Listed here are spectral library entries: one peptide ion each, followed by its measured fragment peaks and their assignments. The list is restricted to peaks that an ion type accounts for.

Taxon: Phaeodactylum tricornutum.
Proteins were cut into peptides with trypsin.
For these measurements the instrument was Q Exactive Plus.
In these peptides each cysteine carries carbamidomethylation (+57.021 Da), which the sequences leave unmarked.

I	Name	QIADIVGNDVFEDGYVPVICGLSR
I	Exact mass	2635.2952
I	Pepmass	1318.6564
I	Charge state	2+
Product m/z    intensity [%]  Ion
197.128        4              internal VP
214.155        10             a2
242.150        7              b2
262.150        5              y2
296.160        4              b3-NH3
300.155        7              internal IAD
386.166        5              internal VGND
410.204        11             b4-H2O
411.187        18             b4-NH3
428.213        16             b4
432.257        7              y4
513.302        4              a5
523.288        4              b5-H2O
524.271        16             b5-NH3
541.298        9              b5
592.286        19             y5
623.341        13             b6-NH3
640.366        7              b6
705.369        14             y6
884.459        5              y8-NH3
901.492        100            y8
909.437        4              b9-NH3
1000.561       17             y9
1008.497       4              b10-NH3
1220.645       35             y11
1335.672       18             y12
1464.710       15             y13
1611.784       31             y14
1710.850       13             y15
1825.881       9              y16
1939.927       5              y17
1996.954       34             y18
2096.018       15             y19
Confidence: very strong

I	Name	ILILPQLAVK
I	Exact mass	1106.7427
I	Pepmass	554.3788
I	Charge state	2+
Product m/z    intensity [%]  Ion
84.045         8              immonium Q-NH3
84.081         9              immonium K-NH3
86.097         100            immonium L/I
101.071        6              immonium Q
129.102        12             y1-H2O
130.086        3              y1-NH3
143.118        4              internal AV-CO
147.112        8              y1
171.112        4              internal AV
199.180        31             a2
226.117        8              internal PQ
227.174        28             b2
339.201        8              internal LPQ
340.259        6              b3
410.240        7              internal PQLA
430.301        4              y4
509.308        4              internal PQLAV
655.410        21             y6
768.495        6              y7
881.576        8              y8
Confidence: very strong